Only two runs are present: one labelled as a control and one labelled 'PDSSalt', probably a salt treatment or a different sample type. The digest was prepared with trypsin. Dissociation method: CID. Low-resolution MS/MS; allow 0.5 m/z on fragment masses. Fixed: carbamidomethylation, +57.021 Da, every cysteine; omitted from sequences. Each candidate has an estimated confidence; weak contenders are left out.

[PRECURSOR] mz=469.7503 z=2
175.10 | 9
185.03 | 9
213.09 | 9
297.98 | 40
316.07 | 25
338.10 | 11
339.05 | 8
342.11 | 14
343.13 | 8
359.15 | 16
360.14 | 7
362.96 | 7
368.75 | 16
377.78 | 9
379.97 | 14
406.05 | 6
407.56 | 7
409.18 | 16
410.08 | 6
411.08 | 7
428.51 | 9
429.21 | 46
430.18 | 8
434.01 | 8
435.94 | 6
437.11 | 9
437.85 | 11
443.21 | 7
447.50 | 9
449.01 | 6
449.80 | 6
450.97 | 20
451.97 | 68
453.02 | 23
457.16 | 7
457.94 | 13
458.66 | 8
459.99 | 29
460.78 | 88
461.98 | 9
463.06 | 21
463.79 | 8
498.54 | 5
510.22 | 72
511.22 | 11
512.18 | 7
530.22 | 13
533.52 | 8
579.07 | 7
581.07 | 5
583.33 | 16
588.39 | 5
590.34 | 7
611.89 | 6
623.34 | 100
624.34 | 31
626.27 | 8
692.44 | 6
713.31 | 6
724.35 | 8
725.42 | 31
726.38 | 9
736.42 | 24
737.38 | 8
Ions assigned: 175.10 y1, 185.03 b2-H2O, 316.07 b3, 338.10 y2, 368.75 y6++, 409.18 y3, 410.08 y3 M+1, 429.21 b4, 430.18 b4 M+1, 460.78 p-H2O++, 510.22 y4, 511.22 y4 M+1, 530.22 b5, 583.33 b6-H2O, 623.34 y5, 624.34 y5 M+1, 736.42 y6, 737.38 y6 M+1
Ranking:
  DSIITAYR | 99%
Modified residues: none | Chemical formula: C41H67N11O14 | Precursor error: -0.9 ppm | Cleavages seen: 6 of 7 | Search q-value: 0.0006 | Order taken from the database: D1-S2